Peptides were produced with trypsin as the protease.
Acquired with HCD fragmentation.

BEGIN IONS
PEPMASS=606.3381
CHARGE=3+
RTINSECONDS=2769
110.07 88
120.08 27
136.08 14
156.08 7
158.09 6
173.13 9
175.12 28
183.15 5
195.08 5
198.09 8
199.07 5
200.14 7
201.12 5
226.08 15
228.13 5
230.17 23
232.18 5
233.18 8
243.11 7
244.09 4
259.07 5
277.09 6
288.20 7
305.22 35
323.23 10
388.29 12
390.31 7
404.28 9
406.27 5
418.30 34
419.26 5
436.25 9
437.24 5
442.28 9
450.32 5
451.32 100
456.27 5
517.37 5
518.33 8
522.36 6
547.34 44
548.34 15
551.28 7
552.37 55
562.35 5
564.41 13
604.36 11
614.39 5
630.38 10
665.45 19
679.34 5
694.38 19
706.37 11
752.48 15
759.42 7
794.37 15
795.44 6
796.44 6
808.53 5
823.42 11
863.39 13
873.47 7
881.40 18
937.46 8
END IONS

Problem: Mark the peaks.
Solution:
y1 451.32
y2 552.37
b2 547.34
intact tag 305.22
b1 418.30
y3 665.45
b3 694.38
y4 752.48
b4 823.42
b3-CH4SO 630.38
b5 937.46
b4-CH4SO 759.42
b5-CH4SO 873.47
a1 390.31

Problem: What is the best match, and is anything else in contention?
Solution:
1) (+304.21)-LEM(+15.99)ENQSLTK(+304.21), probability 99%

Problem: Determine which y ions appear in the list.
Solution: y1, y2, y3 and y4.

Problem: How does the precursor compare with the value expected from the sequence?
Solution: Compared with the calculated m/z (606.3372), the error amounts to +1.5 ppm.